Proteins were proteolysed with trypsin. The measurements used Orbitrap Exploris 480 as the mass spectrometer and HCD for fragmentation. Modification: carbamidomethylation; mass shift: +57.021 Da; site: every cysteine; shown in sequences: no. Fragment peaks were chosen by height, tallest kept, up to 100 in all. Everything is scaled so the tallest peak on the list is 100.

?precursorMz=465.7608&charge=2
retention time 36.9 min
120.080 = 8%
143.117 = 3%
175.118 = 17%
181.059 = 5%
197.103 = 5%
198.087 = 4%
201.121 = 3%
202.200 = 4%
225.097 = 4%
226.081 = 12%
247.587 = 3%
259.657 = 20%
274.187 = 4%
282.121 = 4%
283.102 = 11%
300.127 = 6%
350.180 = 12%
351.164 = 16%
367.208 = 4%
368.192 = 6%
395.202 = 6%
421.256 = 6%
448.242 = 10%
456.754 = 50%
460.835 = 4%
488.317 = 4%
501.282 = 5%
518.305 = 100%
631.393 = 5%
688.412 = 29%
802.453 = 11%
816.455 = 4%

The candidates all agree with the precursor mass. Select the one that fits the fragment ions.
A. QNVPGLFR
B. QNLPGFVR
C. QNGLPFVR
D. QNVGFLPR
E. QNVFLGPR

C. b and y ions matched to peaks: 3 for A, 5 for B, 9 for C, 3 for D and 3 for E.

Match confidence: 0.99
Annotated peaks: immonium F = 120.080; y1 = 175.118; b2-H2O = 225.097; b2-NH3 = 226.081; y4²⁺ = 259.657; y2 = 274.187; b3-H2O = 282.121; b3-NH3 = 283.102; b3 = 300.127; b4-H2O = 395.202; y3 = 421.256; precursor-H2O²⁺ = 456.754; y4-NH3 = 501.282; y4 = 518.305; y5 = 631.393; y6 = 688.412; y7 = 802.453